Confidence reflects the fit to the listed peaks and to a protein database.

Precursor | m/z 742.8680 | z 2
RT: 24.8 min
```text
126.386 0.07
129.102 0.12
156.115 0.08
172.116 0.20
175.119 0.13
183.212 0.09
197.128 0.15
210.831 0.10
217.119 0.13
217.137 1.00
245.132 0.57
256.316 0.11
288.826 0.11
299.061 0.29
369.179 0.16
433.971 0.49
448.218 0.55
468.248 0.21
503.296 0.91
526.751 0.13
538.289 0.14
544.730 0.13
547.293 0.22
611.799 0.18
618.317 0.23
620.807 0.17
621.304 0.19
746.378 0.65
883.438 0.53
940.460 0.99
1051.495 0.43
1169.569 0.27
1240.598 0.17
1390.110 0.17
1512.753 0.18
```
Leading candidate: MIATQGHQDQSIR - firm
Modifications: none
Molecular formula: C60H101N21O21S
Calculated monoisotopic mass: 1483.7202 Da
Precursor mass error: +0.9 ppm
Explained intensity: 63%
Order not fixed by the main ion series: M1-I2, T4-Q5, Q10-I12
Ion assignments: {"y1": 175.12, "a2": 217.14, "b2": 245.13, "y4": 503.30, "y11-H2O++": 611.80, "y5": 618.32, "y11++": 620.81, "y11++ isotope": 621.30, "y6": 746.38, "y7": 883.44, "y8": 940.46, "y9-NH3": 1051.50, "y10": 1169.57, "y11": 1240.60}

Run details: Organism: Homo sapiens. For these spectra the fragmentation method was HCD.